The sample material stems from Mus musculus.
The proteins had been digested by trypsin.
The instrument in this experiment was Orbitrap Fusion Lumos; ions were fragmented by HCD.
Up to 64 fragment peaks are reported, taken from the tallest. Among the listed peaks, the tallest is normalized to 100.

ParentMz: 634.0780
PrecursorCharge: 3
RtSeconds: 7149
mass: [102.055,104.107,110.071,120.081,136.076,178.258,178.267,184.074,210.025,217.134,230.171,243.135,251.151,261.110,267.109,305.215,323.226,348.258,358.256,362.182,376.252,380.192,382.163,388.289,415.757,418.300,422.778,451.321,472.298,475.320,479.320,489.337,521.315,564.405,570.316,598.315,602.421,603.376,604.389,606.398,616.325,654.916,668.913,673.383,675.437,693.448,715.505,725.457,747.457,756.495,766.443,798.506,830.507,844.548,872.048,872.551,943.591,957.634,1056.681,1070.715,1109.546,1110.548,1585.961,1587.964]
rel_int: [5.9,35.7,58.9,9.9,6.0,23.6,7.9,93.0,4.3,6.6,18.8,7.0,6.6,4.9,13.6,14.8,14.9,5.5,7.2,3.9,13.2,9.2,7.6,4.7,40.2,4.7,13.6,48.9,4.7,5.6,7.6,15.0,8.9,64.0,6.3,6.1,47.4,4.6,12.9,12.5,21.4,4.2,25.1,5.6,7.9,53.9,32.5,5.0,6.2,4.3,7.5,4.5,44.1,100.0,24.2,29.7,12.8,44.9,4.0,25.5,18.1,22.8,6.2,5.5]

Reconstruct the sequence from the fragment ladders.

The precursor, m/z 634.0780 with charge state 3+, has neutral mass 1899.212 Da.

y series, read from the C-terminus, starting from water plus a proton (19.018):
y1 451.321: +432.303 = K(+304.21)
y2 564.405: +113.084 = L/I
y3 693.448: +129.043 = E
y4 830.507: +137.059 = H
y5 943.591: +113.084 = L/I
y6 1056.681: +113.090 = L/I
Intact peptide (MH+) less the final y ion: 843.54 = an unresolved gap

Series: b; read from: N-terminus; start: a proton (1.007):
b1 376.252: +375.245 = A with the terminal +304.21
b2 489.337: +113.085 = L/I
b3 602.421: +113.084 = L/I
b4 715.505: +113.084 = L/I
b5 844.548: +129.043 = E
b6 957.634: +113.086 = L/I
b7 1070.715: +113.081 = L/I

Answer: the peptide is (+304.21)-ALLLEILHEIK(+304.21), with calculated mass 1899.205 Da. These steps cannot tell L from I.

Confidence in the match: 99%
Matched peaks:
844.548 → b5
564.405 → y2
110.071 → imm H
693.448 → y3
451.321 → y1
602.421 → b3
957.634 → b6
830.507 → y4
415.757 → y4(2+)
715.505 → b4
1070.715 → b7
668.913 → b9(2+)
489.337 → b2
305.215 → tag ion
267.109 → internal HE
376.252 → b1
604.389 → b8(2+)
943.591 → y5
380.192 → internal LHE
675.437 → y3-H2O
243.135 → internal LE
251.151 → internal LH
102.055 → imm E
348.258 → a1
725.457 → b10(2+)
472.298 → y5(2+)
1056.681 → y6
362.182 → internal LHE-H2O